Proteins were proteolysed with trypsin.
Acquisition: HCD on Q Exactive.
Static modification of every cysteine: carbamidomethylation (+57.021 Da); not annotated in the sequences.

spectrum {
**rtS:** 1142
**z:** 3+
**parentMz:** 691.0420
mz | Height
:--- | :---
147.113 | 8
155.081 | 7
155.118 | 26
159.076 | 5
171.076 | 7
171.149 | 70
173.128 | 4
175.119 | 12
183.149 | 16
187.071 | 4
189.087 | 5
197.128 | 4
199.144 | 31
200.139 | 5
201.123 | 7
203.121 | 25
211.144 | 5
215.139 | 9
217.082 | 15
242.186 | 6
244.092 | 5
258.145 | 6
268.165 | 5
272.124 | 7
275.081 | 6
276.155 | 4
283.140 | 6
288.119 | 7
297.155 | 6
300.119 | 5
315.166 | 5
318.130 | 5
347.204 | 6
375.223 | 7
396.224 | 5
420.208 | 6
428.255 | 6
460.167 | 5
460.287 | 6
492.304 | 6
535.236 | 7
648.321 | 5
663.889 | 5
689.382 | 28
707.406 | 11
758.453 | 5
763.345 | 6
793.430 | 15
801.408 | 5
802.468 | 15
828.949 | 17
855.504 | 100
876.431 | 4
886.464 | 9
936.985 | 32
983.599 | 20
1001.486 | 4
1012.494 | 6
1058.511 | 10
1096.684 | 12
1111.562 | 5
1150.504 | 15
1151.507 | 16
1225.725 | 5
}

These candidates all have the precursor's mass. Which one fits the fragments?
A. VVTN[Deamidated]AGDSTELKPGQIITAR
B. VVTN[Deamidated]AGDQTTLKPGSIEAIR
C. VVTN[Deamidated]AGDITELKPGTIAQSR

Option A: VVTN[Deamidated]AGDSTELKPGQIITAR. Count of matched b and y ions: 17 for A, 7 for B and 8 for C.

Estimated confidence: 98%
Peak assignments:
y1 175.119
y3 347.204
y4 460.287
y7 758.453
y8 855.504
y8++ 428.255
y9 983.599
y9++ 492.304
y10 1096.684
y11 1225.725
y12++ 663.889
y13++ 707.406
y15++ 793.430
y16++ 828.949
y17++ 886.464
y18++ 936.985
b2 199.144
b13-H2O++ 648.321
a2 171.149
internal-PG 155.081
internal-N[Deamidated]A-CO 159.076
internal-ST-H2O 171.076
internal-VT-CO 173.128
internal-N[Deamidated]A 187.071
internal-ST 189.087
internal-IT-H2O 197.128
internal-VT 201.123
internal-IT 215.139
internal-TN[Deamidated] 217.082
internal-LK 242.186
internal-N[Deamidated]AG 244.092
internal-PGQ 283.140
internal-TN[Deamidated]A 288.119
internal-STE-H2O 300.119
internal-STE 318.130
internal-PGQI 396.224